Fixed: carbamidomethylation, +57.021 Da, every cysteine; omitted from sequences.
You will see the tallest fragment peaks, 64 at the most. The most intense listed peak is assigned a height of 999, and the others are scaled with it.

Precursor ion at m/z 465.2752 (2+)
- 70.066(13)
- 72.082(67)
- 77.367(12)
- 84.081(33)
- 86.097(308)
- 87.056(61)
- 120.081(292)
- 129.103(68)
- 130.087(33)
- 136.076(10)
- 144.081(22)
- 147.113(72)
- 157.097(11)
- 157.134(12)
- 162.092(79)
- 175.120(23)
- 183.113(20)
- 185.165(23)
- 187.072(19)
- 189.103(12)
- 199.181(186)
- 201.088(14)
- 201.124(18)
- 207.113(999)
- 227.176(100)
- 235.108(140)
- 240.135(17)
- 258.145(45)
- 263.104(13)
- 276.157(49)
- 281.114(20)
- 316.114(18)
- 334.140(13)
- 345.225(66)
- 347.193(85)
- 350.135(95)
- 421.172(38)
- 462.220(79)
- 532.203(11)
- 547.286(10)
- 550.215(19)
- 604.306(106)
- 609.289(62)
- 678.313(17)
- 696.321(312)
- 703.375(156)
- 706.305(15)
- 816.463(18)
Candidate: ILVGSDGLR (99%)
Calculated monoisotopic mass: 928.5342 Da
Explained intensity: 27%
Bonds covered: 6 of 8
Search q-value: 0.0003
From protein: mannan endo-1,4-beta-mannosidase (PBR_0351, D8DY02)
Protein positions: 82-90
Stretches of unproven order: S5-D6, G7-L8
Fragment matches: 72.082 V immonium | 86.097 L/I immonium | 175.120 y1 | 199.181 a2 | 227.176 b2 | 345.225 y3 | 547.286 y5 | 604.306 y6 | 703.375 y7 | 816.463 y8
Apparently also in the isolation window: SFSFDAEK [z=2] - 147.113 y1 | 235.108 b2 | 276.157 y2 | 347.193 y3 | 462.220 y4 | 609.289 y5 | 696.321 y6

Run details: Biological source: Segatella baroniae B14. Sample details: strain: B14; material: cells; medium: M2-B. Proteins were proteolysed with trypsin. For these measurements the instrument was Q Exactive HF and fragmentation was done by HCD.